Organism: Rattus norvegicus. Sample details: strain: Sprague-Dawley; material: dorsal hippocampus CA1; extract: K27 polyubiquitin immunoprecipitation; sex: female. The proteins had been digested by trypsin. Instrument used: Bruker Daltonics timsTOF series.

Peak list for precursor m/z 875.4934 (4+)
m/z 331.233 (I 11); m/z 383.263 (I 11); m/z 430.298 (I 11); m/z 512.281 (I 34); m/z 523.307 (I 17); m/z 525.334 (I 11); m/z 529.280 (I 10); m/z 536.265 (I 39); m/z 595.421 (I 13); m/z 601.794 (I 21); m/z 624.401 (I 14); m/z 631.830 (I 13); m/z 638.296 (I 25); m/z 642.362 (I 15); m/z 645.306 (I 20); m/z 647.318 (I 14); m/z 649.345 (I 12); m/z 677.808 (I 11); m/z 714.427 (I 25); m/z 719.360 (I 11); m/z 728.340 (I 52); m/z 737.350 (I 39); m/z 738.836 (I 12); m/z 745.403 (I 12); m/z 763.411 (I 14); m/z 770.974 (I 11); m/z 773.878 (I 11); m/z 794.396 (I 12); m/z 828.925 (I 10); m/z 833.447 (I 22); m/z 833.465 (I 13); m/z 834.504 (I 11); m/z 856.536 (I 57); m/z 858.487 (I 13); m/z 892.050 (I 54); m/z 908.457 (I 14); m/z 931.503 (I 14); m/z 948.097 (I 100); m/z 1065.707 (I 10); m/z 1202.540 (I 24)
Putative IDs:
#1 LGTRAM[Oxidation]VYYMSTTIIAAVLGVILVLAIHPGNPK 90%
Chemical formula: C161H268N40O42S2 | Calculated mass: 3497.9506 Da | Precursor neutral mass: 3497.944 Da
Fragment annotation: 383.263 [internal-LGVI], 512.281 [y(5)], 523.307 [y(10) 2+], 536.265 [b(9) 2+], 601.794 [b(10) 2+], 645.306 [b(11) 2+], 649.345 [y(6)], 714.427 [y(14) 2+], 737.350 [b(13)-H2O 2+], 745.403 [b(7)], 770.974 [y(15) 2+], 794.396 [b(14)-NH3 2+], 833.465 [y(8)], 908.457 [b(8)], 948.097 [y(19) 2+]